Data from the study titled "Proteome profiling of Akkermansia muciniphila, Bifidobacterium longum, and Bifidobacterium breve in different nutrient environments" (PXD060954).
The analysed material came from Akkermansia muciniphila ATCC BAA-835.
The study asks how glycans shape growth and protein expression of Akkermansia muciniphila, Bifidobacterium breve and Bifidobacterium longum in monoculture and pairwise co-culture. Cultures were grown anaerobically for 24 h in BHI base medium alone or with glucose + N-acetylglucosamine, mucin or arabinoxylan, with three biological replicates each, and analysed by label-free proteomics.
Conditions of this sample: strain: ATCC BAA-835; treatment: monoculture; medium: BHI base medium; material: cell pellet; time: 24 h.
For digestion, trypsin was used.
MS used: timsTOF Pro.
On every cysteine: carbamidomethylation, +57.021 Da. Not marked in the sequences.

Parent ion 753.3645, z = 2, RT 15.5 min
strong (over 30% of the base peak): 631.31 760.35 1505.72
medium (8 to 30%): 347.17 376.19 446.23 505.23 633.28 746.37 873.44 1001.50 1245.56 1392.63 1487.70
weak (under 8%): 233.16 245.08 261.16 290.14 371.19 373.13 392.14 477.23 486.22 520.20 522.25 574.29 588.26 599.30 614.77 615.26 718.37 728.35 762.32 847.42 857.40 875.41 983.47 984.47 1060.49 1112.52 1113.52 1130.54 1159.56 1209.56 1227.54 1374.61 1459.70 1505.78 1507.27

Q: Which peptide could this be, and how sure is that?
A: LFDEQLEGQVGDR [0.99]

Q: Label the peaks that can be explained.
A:
290.14 y2
347.17 y3
446.23 y4
574.29 y5
631.31 y6
760.35 y7
873.44 y8
1001.50 y9
1130.54 y10
1245.56 y11
1392.63 y12
261.16 b2
376.19 b3
505.23 b4
633.28 b5
746.37 b6
875.41 b7
1060.49 b9
1159.56 b10
984.47 y9-NH3
1113.52 y10-NH3
614.77 y11-NH3++
1374.61 y12-H2O
857.40 b7-H2O
233.16 a2
477.23 a4
718.37 a6
847.42 a7
1505.72 precursor
371.19 int EQL
373.13 int DEQ
392.14 int FDE
486.22 int DEQL
520.20 int FDEQ

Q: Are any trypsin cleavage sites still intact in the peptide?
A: Count: 0.